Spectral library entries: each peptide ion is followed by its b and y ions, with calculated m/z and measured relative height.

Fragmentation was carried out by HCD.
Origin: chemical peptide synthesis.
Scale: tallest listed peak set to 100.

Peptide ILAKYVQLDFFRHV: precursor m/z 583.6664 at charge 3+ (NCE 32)
[118.086, 66] y1
[227.175, 85] b2
[255.145, 21] y2
[298.213, 30] b3
[558.315, 44] y4
[705.383, 73] y5
[726.393, 41] y11(2+)
[761.912, 100] y12(2+)
[816.456, 38] b13(2+)
[818.454, 53] y13(2+)
[820.410, 99] y6
[933.494, 69] y7
[1061.553, 41] y8

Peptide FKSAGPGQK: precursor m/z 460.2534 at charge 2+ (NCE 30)
[147.113, 4] y1
[276.171, 14] b2
[363.203, 4] b3
[386.719, 23] y8(2+)
[429.246, 7] y4
[486.267, 14] y5
[557.304, 16] y6
[644.336, 100] y7
[645.336, 27] b7

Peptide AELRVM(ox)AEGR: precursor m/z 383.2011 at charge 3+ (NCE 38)
[175.119, 34] y1
[201.087, 25] b2
[232.140, 100] y2
[235.640, 3] b4(2+)
[361.183, 14] y3
[417.716, 5] y7(2+)
[432.220, 34] y4
[474.258, 13] y8(2+)
[538.779, 4] y9(2+)
[569.341, 3] b5
[579.255, 5] y5
[678.324, 5] y6
[716.376, 4] b6

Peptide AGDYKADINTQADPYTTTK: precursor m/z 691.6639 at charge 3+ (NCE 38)
[129.066, 16] b2
[147.113, 27] y1
[244.093, 26] b3
[248.160, 17] y2
[268.129, 3] b5(2+)
[349.208, 21] y3
[355.690, 13] y6(2+)
[407.156, 5] b4
[413.203, 8] y7(2+)
[450.256, 30] y4
[474.725, 5] b9(2+)
[525.249, 17] b10(2+)
[535.251, 8] b5
[606.288, 12] b6
[613.319, 12] y5
[682.310, 4] b13(2+)
[710.372, 100] y6
[721.315, 34] b7
[825.399, 22] y7
[834.399, 25] b8
[896.436, 25] y8
[948.442, 10] b9
[1024.495, 5] y9
[1125.542, 4] y10

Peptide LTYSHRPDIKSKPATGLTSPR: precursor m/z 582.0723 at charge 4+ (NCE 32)
[175.119, 3] y1
[215.139, 24] b2
[272.172, 2] y2
[359.204, 4] y3
[379.701, 2] b6(2+)
[450.251, 17] y9(2+)
[452.605, 9] y13(3+)
[460.251, 21] y4
[465.234, 2] b4
[485.741, 6] b8(2+)
[514.298, 4] y10(2+)
[532.295, 5] b14(3+)
[557.814, 4] y11(2+)
[573.336, 8] y5
[575.332, 6] y16(3+)
[584.985, 3] b16(3+)
[621.018, 17] y17(3+)
[621.862, 6] y12(2+)
[622.679, 5] b17(3+)
[630.357, 22] y6
[650.029, 36] y18(3+)
[678.404, 12] y13(2+)
[704.383, 100] y19(3+)
[713.894, 5] b12(2+)
[731.405, 17] y7
[738.066, 41] y20(3+)
[784.444, 5] y15(2+)
[802.442, 6] y8
[899.495, 33] y9
[970.474, 6] b8
[1114.621, 2] y11

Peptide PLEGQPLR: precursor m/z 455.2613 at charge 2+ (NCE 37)
[175.119, 21] y1
[211.144, 30] b2
[288.203, 1] y2
[340.187, 4] b3
[385.256, 20] y3
[513.314, 2] y4
[525.267, 2] b5
[570.336, 59] y5
[699.378, 100] y6
[812.462, 78] y7

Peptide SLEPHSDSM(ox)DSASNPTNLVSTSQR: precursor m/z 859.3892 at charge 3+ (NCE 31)
[175.119, 14] y1
[201.123, 29] b2
[303.178, 4] y2
[330.166, 9] b3
[390.210, 11] y3
[491.257, 18] y4
[551.796, 25] y10(2+)
[558.219, 4] b10(2+)
[564.278, 8] b5
[578.289, 100] y5
[601.735, 10] b11(2+)
[608.818, 2] y11(2+)
[637.254, 4] b12(2+)
[651.310, 4] b6
[677.358, 93] y6
[680.770, 2] b13(2+)
[766.337, 6] b7
[790.442, 33] y7
[853.369, 9] b8
[904.485, 57] y8
[950.405, 2] b18(2+)
[1000.404, 6] b9
[1005.532, 25] y9
[1102.585, 93] y10
[1115.431, 10] b10
[1124.001, 5] y21(2+)
[1202.463, 6] b11
[1216.628, 12] y11
[1273.500, 10] b12
[1303.660, 10] y12
[1360.532, 6] b13
[1374.697, 3] y13
[1461.729, 2] y14
[1474.575, 15] b14

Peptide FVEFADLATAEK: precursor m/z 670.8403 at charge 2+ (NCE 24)
[147.113, 15] y1
[247.144, 95] b2
[347.193, 7] y3
[376.187, 46] b3
[448.240, 17] y4
[519.277, 20] y5
[523.255, 9] b4
[547.772, 3] y10(2+)
[594.292, 12] b5
[597.306, 3] y11(2+)
[632.361, 11] y6
[747.388, 34] y7
[818.425, 40] y8
[965.494, 60] y9
[1094.536, 100] y10
[1193.605, 5] y11

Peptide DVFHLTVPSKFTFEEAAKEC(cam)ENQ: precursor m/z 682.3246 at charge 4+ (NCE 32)
[147.076, 100] y1
[215.103, 17] b2
[261.119, 21] y2
[357.184, 6] b6(2+)
[362.171, 6] b3
[499.230, 47] b4
[612.314, 57] b5
[636.343, 11] b11(2+)
[683.354, 22] b18(3+)
[686.867, 16] b12(2+)
[713.362, 74] b6
[760.401, 11] b13(2+)
[779.712, 12] b20(3+)
[807.330, 7] y6
[812.430, 79] b7
[822.726, 14] b21(3+)
[824.922, 11] b14(2+)
[860.741, 14] b22(3+)
[878.367, 11] y7
[889.443, 25] b15(2+)
[924.962, 17] b16(2+)
[960.481, 17] b17(2+)
[996.515, 8] b9